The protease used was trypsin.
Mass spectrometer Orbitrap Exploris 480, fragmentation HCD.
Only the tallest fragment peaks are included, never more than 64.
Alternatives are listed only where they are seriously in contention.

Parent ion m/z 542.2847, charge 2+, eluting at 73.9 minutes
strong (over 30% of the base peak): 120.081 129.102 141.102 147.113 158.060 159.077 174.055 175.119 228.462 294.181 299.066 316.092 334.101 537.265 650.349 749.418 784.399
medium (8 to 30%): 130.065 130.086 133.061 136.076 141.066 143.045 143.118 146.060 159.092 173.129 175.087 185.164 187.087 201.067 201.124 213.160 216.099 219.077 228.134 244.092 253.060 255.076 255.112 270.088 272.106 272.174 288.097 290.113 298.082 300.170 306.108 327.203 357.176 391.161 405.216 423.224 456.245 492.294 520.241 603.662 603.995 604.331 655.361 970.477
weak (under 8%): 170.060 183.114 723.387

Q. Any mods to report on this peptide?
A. None to report.

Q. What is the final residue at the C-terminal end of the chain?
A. R, that is, arginine.

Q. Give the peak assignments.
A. y(1) at 175.119, y(4) at 492.294, y(5) at 655.361, y(6) at 784.399, y(7) at 970.477, b(2) at 300.170, a(2) at 272.174, imm(F) at 120.081, imm(Y) at 136.076, imm(W) at 159.092

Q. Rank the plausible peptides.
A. LWEYGFLR (99%)

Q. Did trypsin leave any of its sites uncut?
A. No site was missed.

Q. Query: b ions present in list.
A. b2.